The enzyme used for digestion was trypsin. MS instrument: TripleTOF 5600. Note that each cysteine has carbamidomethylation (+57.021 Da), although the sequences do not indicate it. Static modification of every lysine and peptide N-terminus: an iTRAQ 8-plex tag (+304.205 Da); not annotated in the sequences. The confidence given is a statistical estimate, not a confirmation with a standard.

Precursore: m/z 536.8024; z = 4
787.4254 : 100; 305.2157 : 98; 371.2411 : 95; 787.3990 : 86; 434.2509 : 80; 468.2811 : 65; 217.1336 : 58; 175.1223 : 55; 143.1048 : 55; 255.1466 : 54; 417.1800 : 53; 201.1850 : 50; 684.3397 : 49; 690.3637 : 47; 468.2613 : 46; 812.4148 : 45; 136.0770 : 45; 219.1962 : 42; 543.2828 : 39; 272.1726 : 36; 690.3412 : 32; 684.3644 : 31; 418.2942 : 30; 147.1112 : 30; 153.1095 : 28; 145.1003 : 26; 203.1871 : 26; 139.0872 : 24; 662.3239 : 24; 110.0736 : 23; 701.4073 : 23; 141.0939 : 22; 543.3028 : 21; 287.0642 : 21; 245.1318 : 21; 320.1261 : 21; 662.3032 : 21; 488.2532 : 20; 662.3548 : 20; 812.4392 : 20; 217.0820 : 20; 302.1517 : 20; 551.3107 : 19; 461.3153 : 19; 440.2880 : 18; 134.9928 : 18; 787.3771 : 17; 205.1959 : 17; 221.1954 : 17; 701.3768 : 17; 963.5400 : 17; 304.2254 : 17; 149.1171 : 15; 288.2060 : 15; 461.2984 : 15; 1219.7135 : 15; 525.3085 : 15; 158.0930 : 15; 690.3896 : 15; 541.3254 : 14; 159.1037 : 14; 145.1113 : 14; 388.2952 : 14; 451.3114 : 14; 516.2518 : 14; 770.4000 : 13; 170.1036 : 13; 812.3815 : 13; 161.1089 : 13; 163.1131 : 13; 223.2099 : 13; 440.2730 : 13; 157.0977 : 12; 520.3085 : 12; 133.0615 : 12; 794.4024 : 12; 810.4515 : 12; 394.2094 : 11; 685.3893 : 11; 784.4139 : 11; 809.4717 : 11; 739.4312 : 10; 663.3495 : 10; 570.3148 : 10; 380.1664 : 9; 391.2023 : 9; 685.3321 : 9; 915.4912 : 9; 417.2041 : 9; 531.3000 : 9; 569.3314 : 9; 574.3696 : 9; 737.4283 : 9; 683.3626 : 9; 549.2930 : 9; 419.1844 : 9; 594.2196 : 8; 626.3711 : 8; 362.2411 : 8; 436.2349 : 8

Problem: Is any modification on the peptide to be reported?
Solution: No, none.

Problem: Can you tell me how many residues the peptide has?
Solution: 13 residues long.

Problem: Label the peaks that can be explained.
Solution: {"y1": 175.12, "y2": 272.17, "y3": 371.24, "y5": 543.28, "y6": 690.36, "y7": 787.40, "y7++": 394.21, "y8": 1219.71, "b1": 468.28, "b2": 569.33, "b3": 684.34, "b4": 812.41, "y1-NH3": 158.09, "y2-NH3": 255.15, "y4-H2O": 468.26, "b2-H2O": 551.31, "b4-H2O": 794.40, "a1": 440.29, "a2": 541.33, "a4": 784.41, "int(PFG)": 302.15, "int(FGD)": 320.13, "int(PFGD)": 417.18, "immonium Y": 136.08, "cleaved tag": 305.22}

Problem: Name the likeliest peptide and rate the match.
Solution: YTDQLKPFGDVPR - very high, 99%

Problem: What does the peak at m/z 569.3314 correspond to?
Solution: That's b2 at m/z 569.3314, in other words the first 2 residues (YT), charge 1+.

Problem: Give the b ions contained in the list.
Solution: b1, b2, b3 and b4.

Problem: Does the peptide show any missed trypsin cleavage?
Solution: Missed sites: 0.

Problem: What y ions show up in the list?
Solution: y1, y2, y3, y5, y6, y7 and y8.